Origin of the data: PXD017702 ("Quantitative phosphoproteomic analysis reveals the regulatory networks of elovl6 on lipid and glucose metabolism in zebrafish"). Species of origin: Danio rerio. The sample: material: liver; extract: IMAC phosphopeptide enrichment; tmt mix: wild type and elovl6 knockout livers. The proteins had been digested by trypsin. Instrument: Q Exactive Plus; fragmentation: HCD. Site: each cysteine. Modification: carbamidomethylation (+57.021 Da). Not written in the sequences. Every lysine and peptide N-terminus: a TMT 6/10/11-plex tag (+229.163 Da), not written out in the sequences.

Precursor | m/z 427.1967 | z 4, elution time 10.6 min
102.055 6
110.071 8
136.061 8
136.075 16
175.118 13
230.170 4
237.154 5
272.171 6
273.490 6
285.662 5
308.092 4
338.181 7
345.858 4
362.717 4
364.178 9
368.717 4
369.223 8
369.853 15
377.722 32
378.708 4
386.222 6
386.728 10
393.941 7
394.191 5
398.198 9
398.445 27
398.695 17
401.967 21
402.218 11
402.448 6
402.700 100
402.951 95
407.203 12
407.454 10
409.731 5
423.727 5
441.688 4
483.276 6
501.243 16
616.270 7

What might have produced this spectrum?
{"S(+79.97)RDRHEDYYR": "99%"}

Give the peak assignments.
102.055 = E immonium | 110.071 = H immonium | 136.075 = Y immonium | 175.118 = y1 | 230.170 = whole tag | 285.662 = b3-H3PO4^2+ | 338.181 = y2 | 402.700 = prec-H3PO4^4+ | 402.951 = prec-H3PO4^4+ iso1 | 441.688 = y6^2+ | 501.243 = y3 | 616.270 = y4

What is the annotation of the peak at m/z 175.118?
Peak m/z 175.118 -> y1: the last residue (R), charge 1+.

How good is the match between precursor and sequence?
The error is +0.3 ppm relative to the theoretical m/z of 427.1966.

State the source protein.
Cleavage and polyadenylation specificity factor subunit 6 (cpsf6, Q6NWC6), residues 507 to 516.